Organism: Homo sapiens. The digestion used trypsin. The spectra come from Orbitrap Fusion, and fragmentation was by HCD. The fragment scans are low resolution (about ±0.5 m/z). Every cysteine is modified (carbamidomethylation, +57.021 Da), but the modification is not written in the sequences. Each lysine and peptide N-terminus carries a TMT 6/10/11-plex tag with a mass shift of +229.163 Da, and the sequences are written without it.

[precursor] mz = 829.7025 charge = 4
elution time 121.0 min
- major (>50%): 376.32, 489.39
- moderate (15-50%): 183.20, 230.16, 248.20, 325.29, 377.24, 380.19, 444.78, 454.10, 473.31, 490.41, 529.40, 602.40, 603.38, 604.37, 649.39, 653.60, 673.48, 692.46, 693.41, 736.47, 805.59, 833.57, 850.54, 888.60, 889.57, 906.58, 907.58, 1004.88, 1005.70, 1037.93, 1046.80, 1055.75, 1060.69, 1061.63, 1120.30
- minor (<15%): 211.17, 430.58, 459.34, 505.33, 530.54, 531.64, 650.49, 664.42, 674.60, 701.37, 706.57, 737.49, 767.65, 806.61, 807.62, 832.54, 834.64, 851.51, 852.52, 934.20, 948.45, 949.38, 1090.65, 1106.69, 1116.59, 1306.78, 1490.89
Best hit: ELGYLTVENGIAPNHGLTFPLNSCLK
Est. probability: 0.99
Elemental formula: C144[13C]8H241N35[15N]2O43S; Monoisotopic mass: 3314.7739 Da; Precursor error: +2.1 ppm; Intensity explained: 53%; Measured neutral mass: 3314.781 Da; Order not fixed by the main ion series: E1-G3, V7-G10, I11-L17, T18-F19, P20-L21
Marked peaks: 325.29 -> y3²⁺, 376.32 -> y1, 377.24 -> y1 M+1, 489.39 -> y2, 490.41 -> y2 M+1, 529.40 -> b3, 649.39 -> y3, 650.49 -> y3 M+1, 653.60 -> b10²⁺, 664.42 -> a4, 692.46 -> b4, 693.41 -> b4 M+1, 736.47 -> y4, 737.49 -> y4 M+1, 805.59 -> b5, 806.61 -> b5 M+1, 832.54 -> y5-H2O, 850.54 -> y5, 851.51 -> y5 M+1, 888.60 -> b6-H2O, 906.58 -> b6, 907.58 -> b6 M+1, 1004.88 -> b17²⁺, 1060.69 -> y7, 1061.63 -> y7 M+1, 1106.69 -> a8, 1116.59 -> b8-H2O